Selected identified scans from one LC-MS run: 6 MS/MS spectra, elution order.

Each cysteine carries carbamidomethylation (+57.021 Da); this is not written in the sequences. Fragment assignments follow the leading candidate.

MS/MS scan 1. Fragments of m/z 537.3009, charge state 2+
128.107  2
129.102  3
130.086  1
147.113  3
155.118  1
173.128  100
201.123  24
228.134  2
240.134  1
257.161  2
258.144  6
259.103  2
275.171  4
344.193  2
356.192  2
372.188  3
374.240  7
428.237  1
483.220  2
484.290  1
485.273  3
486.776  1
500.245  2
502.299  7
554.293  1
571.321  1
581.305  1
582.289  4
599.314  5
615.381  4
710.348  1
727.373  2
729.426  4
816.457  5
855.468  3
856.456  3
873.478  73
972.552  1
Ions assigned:
* 147.11 = y1 +K
* 275.17 = y2 +Q
* 374.24 = y3 +V
* 502.30 = y4 +Q
* 615.38 = y5 +I
* 729.43 = y6 +N
* 816.46 = y7 +S
* 873.48 = y8 +G
* 972.55 = y9 +V
* 486.78 = y9^2+
* 201.12 = b2 +TV
* 258.14 = b3 +G
* 129.10 = y1-H2O
* 130.09 = y1-NH3
* 257.16 = y2-H2O
* 484.29 = y4-H2O
* 485.27 = y4-NH3
* 855.47 = y8-H2O
* 856.46 = y8-NH3
* 428.24 = y8-H2O^2+
* 240.13 = b3-H2O
* 554.29 = b6-H2O
* 173.13 = a2
* 228.13 = NI internal
* 259.10 = GSN internal
* 356.19 = NIQ internal
* 372.19 = GSNI internal
Match: TVGSNIQVQK
Probability correct: 99%
Precursor neutral mass: 1072.587 Da | Order taken from the database: none

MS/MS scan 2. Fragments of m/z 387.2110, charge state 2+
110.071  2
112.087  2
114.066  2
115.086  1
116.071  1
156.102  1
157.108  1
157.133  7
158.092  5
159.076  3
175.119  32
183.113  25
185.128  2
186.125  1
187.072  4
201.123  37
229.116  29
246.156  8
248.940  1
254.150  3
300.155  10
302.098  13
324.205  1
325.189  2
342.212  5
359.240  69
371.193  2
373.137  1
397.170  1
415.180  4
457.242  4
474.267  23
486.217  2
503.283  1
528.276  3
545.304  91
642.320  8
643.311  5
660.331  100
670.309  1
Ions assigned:
* 175.12 = y1 +R
* 246.16 = y2 +A
* 359.24 = y3 +L
* 474.27 = y4 +D
* 545.30 = y5 +A
* 660.33 = y6 +D
* 229.12 = b2 +LD
* 300.16 = b3 +A
* 415.18 = b4 +D
* 157.11 = y1-H2O
* 158.09 = y1-NH3
* 342.21 = y3-NH3
* 457.24 = y4-NH3
* 642.32 = y6-H2O
* 397.17 = b4-H2O
* 201.12 = a2
* 157.13 = LA-CO internal
* 159.08 = DA-CO internal
* 185.13 = LA internal
* 187.07 = DA internal
* 302.10 = DAD internal
* 371.19 = ADLA internal
* 112.09 = imm. R-NH3
Match: LDADLAR
Probability correct: 99%
Precursor neutral mass: 772.407 Da | Order taken from the database: none

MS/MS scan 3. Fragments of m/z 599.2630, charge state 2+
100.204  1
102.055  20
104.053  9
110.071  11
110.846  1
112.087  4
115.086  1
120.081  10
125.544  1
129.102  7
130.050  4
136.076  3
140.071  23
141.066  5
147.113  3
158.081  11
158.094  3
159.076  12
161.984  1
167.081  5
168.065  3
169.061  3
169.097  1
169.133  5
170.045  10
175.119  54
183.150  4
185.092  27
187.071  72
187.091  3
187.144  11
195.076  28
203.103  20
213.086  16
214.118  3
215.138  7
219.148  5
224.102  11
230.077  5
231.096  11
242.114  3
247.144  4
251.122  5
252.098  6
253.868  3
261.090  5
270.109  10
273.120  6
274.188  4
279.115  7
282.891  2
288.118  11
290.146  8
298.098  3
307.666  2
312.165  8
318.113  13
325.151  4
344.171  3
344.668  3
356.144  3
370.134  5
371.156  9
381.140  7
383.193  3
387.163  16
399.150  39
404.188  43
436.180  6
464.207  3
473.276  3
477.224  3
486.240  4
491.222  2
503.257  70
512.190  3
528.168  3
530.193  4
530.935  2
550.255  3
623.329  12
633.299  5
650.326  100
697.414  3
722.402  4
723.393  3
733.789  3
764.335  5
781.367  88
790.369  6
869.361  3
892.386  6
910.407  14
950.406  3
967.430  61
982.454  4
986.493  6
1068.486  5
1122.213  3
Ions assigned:
* 175.12 = y1 +R
* 290.15 = y2 +D
* 404.19 = y3 +N
* 503.26 = y4 +V
* 650.33 = y5 +F
* 781.37 = y6 +M
* 910.41 = y7 +E
* 967.43 = y8 +G
* 1068.49 = y9 +T
* 231.10 = b2 +ET
* 288.12 = b3 +G
* 158.09 = y1-NH3
* 273.12 = y2-NH3
* 387.16 = y3-NH3
* 633.30 = y5-NH3
* 764.34 = y6-NH3
* 950.41 = y8-NH3
* 213.09 = b2-H2O
* 270.11 = b3-H2O
* 399.15 = b4-H2O
* 530.19 = b5-H2O
* 102.06 = a1
* 203.10 = a2
* 141.07 = TG-H2O internal
* 159.08 = TG internal
* 169.06 = GE-H2O internal
* 187.07 = GE internal
* 214.12 = VN internal
* 219.15 = FV-CO internal
* 230.08 = ND internal
* 247.14 = FV internal
* 251.12 = MF-CO internal
* 261.09 = EM internal
* 279.12 = MF internal
* 318.11 = GEM internal
* 104.05 = imm. M
* 112.09 = imm. R-NH3
* 120.08 = imm. F
Match: ETGEMFVNDR
Probability correct: 99%
Precursor neutral mass: 1196.511 Da | Order taken from the database: none

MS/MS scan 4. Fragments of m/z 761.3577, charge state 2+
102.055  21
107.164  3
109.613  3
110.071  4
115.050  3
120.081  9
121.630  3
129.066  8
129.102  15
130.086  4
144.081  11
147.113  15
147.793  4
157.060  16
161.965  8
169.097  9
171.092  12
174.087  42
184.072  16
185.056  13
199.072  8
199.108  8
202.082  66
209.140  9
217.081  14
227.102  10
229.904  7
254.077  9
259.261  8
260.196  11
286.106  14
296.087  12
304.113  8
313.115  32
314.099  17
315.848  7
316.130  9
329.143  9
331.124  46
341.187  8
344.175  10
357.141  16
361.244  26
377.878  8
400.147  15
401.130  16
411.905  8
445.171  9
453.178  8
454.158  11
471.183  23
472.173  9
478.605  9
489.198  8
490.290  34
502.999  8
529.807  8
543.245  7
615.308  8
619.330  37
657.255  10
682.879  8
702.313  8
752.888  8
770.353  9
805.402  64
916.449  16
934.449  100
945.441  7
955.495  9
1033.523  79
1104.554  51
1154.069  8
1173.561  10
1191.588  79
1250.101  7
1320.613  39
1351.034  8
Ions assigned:
* 147.11 = y1 +K
* 260.20 = y2 +L
* 361.24 = y3 +T
* 490.29 = y4 +E
* 619.33 = y5 +E
* 805.40 = y6 +W
* 934.45 = y7 +E
* 1033.52 = y8 +V
* 1104.55 = y9 +A
* 1191.59 = y10 +S
* 1320.61 = y11 +E
* 202.08 = b2 +NS
* 331.12 = b3 +E
* 489.20 = b5 +SA
* 129.10 = y1-H2O
* 130.09 = y1-NH3
* 916.45 = y7-H2O
* 1173.56 = y10-H2O
* 184.07 = b2-H2O
* 185.06 = b2-NH3
* 313.12 = b3-H2O
* 314.10 = b3-NH3
* 400.15 = b4-H2O
* 401.13 = b4-NH3
* 471.18 = b5-H2O
* 472.17 = b5-NH3
* 174.09 = a2
* 199.07 = SE-H2O internal
* 217.08 = SE internal
* 286.11 = SES-H2O internal
* 304.11 = SES internal
* 316.13 = EW internal
* 445.17 = EWE internal
* 102.06 = imm. E
Match: NSESAVEWEETLK
Probability correct: 99%
Precursor neutral mass: 1520.701 Da | Order taken from the database: N1-S2

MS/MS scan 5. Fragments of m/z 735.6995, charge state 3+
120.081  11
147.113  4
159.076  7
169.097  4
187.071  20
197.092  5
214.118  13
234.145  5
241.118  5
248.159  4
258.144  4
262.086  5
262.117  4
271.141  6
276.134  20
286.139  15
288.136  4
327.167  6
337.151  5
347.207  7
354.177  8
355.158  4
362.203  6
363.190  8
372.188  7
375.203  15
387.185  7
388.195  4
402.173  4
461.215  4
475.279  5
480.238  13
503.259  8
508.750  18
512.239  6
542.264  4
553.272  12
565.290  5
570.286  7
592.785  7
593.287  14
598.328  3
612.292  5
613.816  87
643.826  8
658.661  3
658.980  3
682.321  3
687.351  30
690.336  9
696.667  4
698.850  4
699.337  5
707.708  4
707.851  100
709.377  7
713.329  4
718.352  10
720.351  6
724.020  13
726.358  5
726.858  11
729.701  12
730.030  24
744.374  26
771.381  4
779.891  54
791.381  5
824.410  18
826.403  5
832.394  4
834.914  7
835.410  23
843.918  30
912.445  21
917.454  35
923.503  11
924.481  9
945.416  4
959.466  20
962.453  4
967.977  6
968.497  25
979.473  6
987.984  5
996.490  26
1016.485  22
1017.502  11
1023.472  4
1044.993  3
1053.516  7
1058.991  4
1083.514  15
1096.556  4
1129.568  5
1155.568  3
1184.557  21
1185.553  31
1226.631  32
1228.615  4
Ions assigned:
* 553.27 = y5
* 690.34 = y6 +H
* 791.38 = y7 +T
* 959.47 = y9 +PA
* 480.24 = y9^2+
* 1016.49 = y10 +G
* 508.75 = y10^2+
* 1129.57 = y11 +L
* 565.29 = y11^2+
* 1226.63 = y12 +P
* 613.82 = y12^2+
* 687.35 = y13^2+ +F
* 744.37 = y14^2+ +N
* 779.89 = y15^2+ +A
* 843.92 = y16^2+ +Q
* 917.45 = y17^2+ +F
* 967.98 = y18^2+ +T
* 996.49 = y19^2+ +G
* 1053.52 = y20^2+ +N
* 214.12 = b2 +VN
* 271.14 = b3 +G
* 372.19 = b4 +T
* 718.35 = b7 +FQA
* 832.39 = b8 +N
* 979.47 = b9 +F
* 337.15 = y6-NH3^2+
* 387.19 = y7-H2O^2+
* 771.38 = y15-NH3^2+
* 834.91 = y16-H2O^2+
* 835.41 = y16-NH3^2+
* 987.98 = y19-NH3^2+
* 1044.99 = y20-NH3^2+
* 197.09 = b2-NH3
* 354.18 = b4-H2O
* 355.16 = b4-NH3
* 1228.62 = b12-H2O
* 729.70 = parent-H2O^3+
* 730.03 = parent-NH3^3+
* 159.08 = GT internal
* 169.10 = PA internal
* 262.12 = NF internal
* 276.13 = FQ internal
* 327.17 = GPAT internal
* 461.22 = FQAN internal
* 120.08 = imm. F
Match: VNGTFQANFPLGPATHGGTYR
Probability correct: 99%
Precursor neutral mass: 2204.077 Da | Order taken from the database: P13-A14, G17-R21
Probably mixed in: DAVTCVDFSINTK, charge 2, m/z 735.35; its peaks: y1 147.11, b2 187.07, y2 248.16, b3 286.14, y3 362.20, y7 824.41, y9 1083.51, y10 1184.56

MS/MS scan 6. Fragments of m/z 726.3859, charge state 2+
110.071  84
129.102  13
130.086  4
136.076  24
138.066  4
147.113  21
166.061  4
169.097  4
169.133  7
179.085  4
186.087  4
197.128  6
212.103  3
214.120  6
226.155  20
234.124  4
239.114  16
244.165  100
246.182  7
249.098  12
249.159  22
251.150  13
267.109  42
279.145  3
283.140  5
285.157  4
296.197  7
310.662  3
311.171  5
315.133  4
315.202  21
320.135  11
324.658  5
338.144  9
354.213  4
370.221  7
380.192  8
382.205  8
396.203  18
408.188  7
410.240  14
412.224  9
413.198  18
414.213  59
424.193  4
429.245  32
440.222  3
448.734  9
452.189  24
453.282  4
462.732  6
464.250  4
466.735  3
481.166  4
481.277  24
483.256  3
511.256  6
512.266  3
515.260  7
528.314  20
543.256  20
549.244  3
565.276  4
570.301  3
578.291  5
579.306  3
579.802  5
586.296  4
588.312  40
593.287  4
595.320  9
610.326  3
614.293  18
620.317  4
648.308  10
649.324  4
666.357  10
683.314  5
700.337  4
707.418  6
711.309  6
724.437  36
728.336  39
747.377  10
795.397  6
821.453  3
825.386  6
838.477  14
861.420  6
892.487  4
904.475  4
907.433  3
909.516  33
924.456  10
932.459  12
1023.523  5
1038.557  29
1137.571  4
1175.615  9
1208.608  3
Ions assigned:
* 147.11 = y1 +K
* 244.17 = y2 +P
* 315.20 = y3 +A
* 429.25 = y4 +N
* 528.31 = y5 +V
* 724.44 = y7 +PV
* 838.48 = y8 +N
* 909.52 = y9 +A
* 1038.56 = y10 +E
* 1175.62 = y11 +H
* 588.31 = y11^2+
* 414.21 = b3 +YLH
* 543.26 = b4 +E
* 614.29 = b5 +A
* 728.34 = b6 +N
* 825.39 = b7 +P
* 413.20 = b7^2+
* 924.46 = b8 +V
* 462.73 = b8^2+
* 1023.52 = b9 +V
* 512.27 = b9^2+
* 1137.57 = b10 +N
* 1208.61 = b11 +A
* 129.10 = y1-H2O
* 130.09 = y1-NH3
* 226.16 = y2-H2O
* 821.45 = y8-NH3
* 892.49 = y9-NH3
* 579.31 = y11-H2O^2+
* 579.80 = y11-NH3^2+
* 396.20 = b3-H2O
* 711.31 = b6-NH3
* 907.43 = b8-NH3
* 249.16 = a2
* 515.26 = a4
* 586.30 = a5
* 700.34 = a6
* 169.10 = AP internal
* 169.13 = PV-CO internal
* 186.09 = AN internal
* 197.13 = PV internal
* 212.10 = NP internal
* 214.12 = VN internal
* 239.11 = HE-CO internal
* 249.10 = HE-H2O internal
* 251.15 = LH internal
* 267.11 = HE internal
* 283.14 = ANP internal
* 285.16 = VNA internal
* 296.20 = PVV internal
* 311.17 = NPV internal
* 315.13 = EAN internal
* 320.14 = HEA-H2O internal
* 338.14 = HEA internal
* 380.19 = LHE internal
* 382.21 = ANPV internal
* 410.24 = NPVV internal
* 452.19 = HEAN internal
* 481.28 = PVVNA internal
* 110.07 = imm. H
* 136.08 = imm. Y
Match: YLHEANPVVNAPK
Probability correct: 99%
Precursor neutral mass: 1450.757 Da | Order taken from the database: Y1-L2

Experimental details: The sample: run type: standard. The spectra were recorded with HCD fragmentation. Material: synthetic peptides.